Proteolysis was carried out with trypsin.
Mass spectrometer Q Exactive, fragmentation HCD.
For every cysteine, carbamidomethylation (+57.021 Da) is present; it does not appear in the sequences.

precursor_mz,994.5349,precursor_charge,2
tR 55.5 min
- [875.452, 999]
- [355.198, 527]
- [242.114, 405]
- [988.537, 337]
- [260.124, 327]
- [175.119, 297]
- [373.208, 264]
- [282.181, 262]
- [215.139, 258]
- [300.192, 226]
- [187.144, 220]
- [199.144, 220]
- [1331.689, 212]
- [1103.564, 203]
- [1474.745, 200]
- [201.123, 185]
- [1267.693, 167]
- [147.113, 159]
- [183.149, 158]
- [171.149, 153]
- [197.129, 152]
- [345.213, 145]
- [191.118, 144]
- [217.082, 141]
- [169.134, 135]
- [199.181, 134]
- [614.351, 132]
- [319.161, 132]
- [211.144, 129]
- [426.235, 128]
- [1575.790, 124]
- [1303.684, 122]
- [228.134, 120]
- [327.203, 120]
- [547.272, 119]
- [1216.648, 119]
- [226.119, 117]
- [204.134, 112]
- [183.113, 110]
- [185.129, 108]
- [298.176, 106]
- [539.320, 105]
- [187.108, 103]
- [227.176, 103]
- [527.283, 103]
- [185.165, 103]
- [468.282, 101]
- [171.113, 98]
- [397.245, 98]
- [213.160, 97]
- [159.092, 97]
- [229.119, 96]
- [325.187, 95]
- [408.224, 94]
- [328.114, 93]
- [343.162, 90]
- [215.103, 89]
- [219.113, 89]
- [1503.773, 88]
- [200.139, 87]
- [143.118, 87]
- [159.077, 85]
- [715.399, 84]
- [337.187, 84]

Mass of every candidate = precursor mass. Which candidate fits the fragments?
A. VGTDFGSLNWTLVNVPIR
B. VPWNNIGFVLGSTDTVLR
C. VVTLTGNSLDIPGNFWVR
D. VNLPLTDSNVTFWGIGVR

Chosen: C (VVTLTGNSLDIPGNFWVR).

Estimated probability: 0.99
Assigned peaks: immonium W = 159.092, a2 = 171.149, y1 = 175.119, b2 = 199.144, b3-H2O = 282.181, b3 = 300.192, int. TLTG = 373.208, y7 = 875.452, y8 = 988.537, y9 = 1103.564, y10 = 1216.648, b13 = 1267.693, y11 = 1303.684, y13 = 1474.745, y14 = 1575.790